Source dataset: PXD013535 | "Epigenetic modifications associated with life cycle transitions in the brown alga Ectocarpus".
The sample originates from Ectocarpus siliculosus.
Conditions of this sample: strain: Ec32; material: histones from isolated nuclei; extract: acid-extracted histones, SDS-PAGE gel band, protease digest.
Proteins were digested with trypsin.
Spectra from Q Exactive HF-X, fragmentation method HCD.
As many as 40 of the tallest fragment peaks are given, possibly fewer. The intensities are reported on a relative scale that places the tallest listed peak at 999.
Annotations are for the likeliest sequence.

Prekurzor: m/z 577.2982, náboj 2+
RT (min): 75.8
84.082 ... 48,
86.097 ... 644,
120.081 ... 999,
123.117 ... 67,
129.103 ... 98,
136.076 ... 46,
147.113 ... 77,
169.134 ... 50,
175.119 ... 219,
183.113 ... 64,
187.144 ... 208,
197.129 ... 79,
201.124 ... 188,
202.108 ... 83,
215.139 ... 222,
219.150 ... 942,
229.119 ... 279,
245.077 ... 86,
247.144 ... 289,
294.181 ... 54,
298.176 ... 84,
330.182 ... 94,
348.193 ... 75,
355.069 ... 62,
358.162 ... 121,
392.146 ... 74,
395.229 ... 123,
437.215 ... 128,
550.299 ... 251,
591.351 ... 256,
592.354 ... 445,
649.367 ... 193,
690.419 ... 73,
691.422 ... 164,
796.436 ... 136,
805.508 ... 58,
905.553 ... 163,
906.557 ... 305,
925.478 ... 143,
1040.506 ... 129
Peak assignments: y1 175.119, y3 437.215, y4 550.299, y5 649.367, y6 796.436, y7 925.478, y8 1040.506, b2 229.119, b3 358.162, a2 201.124, int. DE 245.077, int. DEF 392.146, imm L/I 86.097, imm F 120.081
Call: IDEFVIFDR
How sure: very strong, 99%
PTMs: none
Formula: C54H80N12O16
Calculated mass: 1152.5815 Da
Mass error: +0.3 ppm
Explained intensity: 46%
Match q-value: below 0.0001
Protein: ATPase (Esi_0017_0095, D7FMK6)
Protein positions: 777-785
Taxon: Ectocarpus siliculosus
Neutral mass: 1152.582 Da
Order not shown by the fragments: F7-D8
Probably mixed in: FVTIVPVTFK/2 at m/z 575.85, with y1 147.113, b2 247.144, y2 294.181, b3 348.193, y3 395.229, y5 591.351, y6 690.419